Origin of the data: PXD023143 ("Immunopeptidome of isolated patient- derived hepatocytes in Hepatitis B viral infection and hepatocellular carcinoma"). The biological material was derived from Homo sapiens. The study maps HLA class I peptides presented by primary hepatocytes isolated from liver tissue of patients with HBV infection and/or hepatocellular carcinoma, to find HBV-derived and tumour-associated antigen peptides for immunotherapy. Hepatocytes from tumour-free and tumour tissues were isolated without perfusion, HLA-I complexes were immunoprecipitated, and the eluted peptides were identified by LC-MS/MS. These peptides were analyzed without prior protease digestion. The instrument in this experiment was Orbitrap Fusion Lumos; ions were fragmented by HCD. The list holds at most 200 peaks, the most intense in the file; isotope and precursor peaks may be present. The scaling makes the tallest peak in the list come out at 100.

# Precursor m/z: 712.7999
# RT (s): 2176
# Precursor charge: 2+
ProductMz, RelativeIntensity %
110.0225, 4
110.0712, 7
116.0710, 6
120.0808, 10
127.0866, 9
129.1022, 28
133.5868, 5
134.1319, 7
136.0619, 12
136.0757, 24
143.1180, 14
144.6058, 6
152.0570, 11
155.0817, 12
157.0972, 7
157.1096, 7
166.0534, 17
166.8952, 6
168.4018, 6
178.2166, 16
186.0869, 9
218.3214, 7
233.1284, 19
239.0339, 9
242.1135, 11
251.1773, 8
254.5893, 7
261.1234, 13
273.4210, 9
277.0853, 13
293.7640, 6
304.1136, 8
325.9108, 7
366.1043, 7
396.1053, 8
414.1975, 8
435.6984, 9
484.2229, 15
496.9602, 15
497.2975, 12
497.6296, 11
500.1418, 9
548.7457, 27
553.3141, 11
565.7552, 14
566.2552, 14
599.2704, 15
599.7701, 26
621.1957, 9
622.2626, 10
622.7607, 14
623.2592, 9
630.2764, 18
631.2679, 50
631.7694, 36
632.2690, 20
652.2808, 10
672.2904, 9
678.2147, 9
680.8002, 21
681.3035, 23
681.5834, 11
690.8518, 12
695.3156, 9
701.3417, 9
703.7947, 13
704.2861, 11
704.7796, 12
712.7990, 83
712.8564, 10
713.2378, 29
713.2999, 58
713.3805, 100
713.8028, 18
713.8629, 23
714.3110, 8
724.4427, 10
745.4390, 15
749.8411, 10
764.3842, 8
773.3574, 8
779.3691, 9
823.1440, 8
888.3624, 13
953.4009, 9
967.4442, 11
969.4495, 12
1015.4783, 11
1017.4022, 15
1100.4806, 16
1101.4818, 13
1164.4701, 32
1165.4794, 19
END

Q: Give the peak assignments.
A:
* 712.7990 = parent++
* 713.2999 = parent++ isotope
* 631.2679 = y10++
* 631.7694 = y10++ isotope
* 1164.4701 = y9
* 136.0757 = imm Y
* 681.3035 = parent-CH4SO++ isotope
* 680.8002 = parent-CH4SO++
* 632.2690 = y10++ 2nd isotope
* 233.1284 = a2
* 1165.4794 = y9 isotope
* 630.2764 = b10++
* 713.8028 = parent++ 2nd isotope
* 166.0534 = y1
* 1100.4806 = y9-CH4SO
* 599.2704 = y10-CH4SO++
* 1017.4022 = y8
* 565.7552 = b9++
* 622.7607 = y10-NH3++
* 566.2552 = b9++ isotope
* 888.3624 = y7
* 1101.4818 = y9-CH4SO isotope
* 261.1234 = b2
* 277.0853 = y2-H2O
* 703.7947 = parent-H2O++
* 1015.4783 = b8
* 704.2861 = parent-NH3++
* 622.2626 = y10-H2O++
* 120.0808 = imm F
* 623.2592 = y10-NH3++ isotope
* 714.3110 = parent++ 3rd isotope
* 110.0712 = imm H

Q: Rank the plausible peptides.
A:
1. YPFEARNHDEM(+15.99)	0.99

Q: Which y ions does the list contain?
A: y1, y7, y8, y9 and y10.

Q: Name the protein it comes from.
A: Intersectin-2 (ITSN2, Q9NZM3), residues 766 to 776.

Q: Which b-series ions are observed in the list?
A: b2, b8, b9 and b10.